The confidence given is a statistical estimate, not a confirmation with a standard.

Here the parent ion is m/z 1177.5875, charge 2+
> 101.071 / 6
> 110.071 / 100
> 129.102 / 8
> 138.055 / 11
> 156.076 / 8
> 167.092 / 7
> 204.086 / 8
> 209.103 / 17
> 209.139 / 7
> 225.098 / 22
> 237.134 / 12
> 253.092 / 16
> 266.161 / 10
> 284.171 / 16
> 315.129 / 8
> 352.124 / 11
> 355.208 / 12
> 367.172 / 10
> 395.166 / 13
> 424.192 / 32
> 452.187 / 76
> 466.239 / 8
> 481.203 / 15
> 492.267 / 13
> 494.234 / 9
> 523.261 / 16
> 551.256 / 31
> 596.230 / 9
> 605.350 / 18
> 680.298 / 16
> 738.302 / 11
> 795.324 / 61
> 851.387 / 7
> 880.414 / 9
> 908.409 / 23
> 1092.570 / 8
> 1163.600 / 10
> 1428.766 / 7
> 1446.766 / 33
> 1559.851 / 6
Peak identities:
284.171  y2
355.208  y3
492.267  y4
605.350  y5
1446.766  y14
1559.851  y15
315.129  b3
452.187  b4
551.256  b5
680.298  b6
795.324  b7
908.409  b8
129.102  y1-H2O
266.161  y2-H2O
1428.766  y14-H2O
101.071  a1
424.192  a4
523.261  a5
880.414  a8
209.103  internal HA
209.139  internal HV-CO
225.098  internal DH-CO
237.134  internal HV
253.092  internal DH
481.203  internal DHVE
110.071  Imm-H
Rank 1: (cam)-AADHVEDLPGALSTLSDLHAHK, very weak

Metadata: This sample is of Rattus norvegicus origin. Sample details: method: nanoLC-MS/MS, data-dependent acquisition, label-free. The protease here was trypsin.